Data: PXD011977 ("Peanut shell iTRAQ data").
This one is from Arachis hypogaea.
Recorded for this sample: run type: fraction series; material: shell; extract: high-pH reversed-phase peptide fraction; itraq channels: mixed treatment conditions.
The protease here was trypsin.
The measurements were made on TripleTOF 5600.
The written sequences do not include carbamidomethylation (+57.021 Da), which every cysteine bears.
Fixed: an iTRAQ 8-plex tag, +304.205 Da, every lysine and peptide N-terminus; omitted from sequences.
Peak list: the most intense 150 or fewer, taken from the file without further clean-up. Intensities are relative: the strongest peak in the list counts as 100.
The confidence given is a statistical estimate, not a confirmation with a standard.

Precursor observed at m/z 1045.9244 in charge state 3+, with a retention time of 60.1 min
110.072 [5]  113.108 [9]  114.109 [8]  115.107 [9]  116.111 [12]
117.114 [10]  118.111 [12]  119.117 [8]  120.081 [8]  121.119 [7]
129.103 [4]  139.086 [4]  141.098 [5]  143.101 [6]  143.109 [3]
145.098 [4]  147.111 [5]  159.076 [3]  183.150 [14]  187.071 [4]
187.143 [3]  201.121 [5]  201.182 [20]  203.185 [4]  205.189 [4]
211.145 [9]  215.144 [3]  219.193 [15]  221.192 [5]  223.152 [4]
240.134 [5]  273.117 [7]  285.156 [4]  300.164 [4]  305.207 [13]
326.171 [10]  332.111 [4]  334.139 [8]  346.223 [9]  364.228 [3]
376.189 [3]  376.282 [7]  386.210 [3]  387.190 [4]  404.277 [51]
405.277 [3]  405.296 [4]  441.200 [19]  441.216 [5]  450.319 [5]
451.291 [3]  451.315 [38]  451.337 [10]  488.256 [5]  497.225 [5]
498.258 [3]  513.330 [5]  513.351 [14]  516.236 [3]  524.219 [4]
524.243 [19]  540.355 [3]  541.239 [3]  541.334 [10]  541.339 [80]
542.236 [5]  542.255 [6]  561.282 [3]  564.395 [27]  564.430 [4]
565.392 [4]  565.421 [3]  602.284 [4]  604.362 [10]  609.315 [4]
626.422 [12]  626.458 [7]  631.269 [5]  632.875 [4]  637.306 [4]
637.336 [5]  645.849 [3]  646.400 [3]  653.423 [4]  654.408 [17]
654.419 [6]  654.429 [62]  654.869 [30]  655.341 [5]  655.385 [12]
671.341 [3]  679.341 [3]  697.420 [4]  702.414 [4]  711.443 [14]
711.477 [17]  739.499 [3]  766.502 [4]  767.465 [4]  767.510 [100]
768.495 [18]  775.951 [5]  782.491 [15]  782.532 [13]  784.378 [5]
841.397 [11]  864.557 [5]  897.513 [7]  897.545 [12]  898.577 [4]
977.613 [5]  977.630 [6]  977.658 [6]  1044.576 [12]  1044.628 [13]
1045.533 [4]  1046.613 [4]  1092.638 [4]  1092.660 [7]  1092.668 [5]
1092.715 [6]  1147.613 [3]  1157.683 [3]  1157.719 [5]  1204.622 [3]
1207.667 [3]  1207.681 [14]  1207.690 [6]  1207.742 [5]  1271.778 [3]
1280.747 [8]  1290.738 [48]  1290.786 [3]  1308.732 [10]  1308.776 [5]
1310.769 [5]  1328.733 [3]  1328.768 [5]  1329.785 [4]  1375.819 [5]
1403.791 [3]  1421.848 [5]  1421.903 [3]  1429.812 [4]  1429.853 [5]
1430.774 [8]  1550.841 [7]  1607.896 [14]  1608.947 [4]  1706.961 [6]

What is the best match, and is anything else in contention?
VHILPIDDTIEGVTGNLFDAFLK - confident

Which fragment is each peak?
767.510 is b4+, 541.339 is b2+, 404.277 is b1+, 1290.738 is b9-H2O+, 451.315 is y1+, 654.869 is b9++, 564.395 is y2+, 441.200 is internal-PIDD, 711.477 is y3+, 513.351 is a2+, 1607.896 is b12+, 183.150 is internal-LP-CO, 118.111 is reporter, 626.422 is a3+, 116.111 is reporter, 897.545 is y5+, 326.171 is internal-PID, 117.114 is reporter, 1308.732 is b9+, 604.362 is b8++, 113.108 is reporter, 115.107 is reporter, 211.145 is internal-LP, 119.117 is reporter, 1280.747 is a9+, 334.139 is internal-FDA, 114.109 is reporter, 273.117 is internal-TGN, 376.282 is a1+, 1550.841 is b11+, 121.119 is reporter, 977.658 is b6+, 1706.961 is b13+, 654.419 is b3+, 1207.690 is b8+, 1092.668 is b7+, 775.951 is b11++, 1328.768 is y9+, 864.557 is b5+, 201.121 is internal-VT, 110.072 is H immonium, 1421.848 is b10+, 1429.812 is y10+, 702.414 is b10-H2O++, 285.156 is internal-GNL, 332.111 is internal-DDT, 187.071 is internal-EG, 387.190 is internal-EGVT, 376.189 is internal-LFD, 1403.791 is b10-H2O+, 159.076 is internal-TG, 405.277 is b1+ isotope, 1204.622 is b20-NH3++, 1157.683 is y7+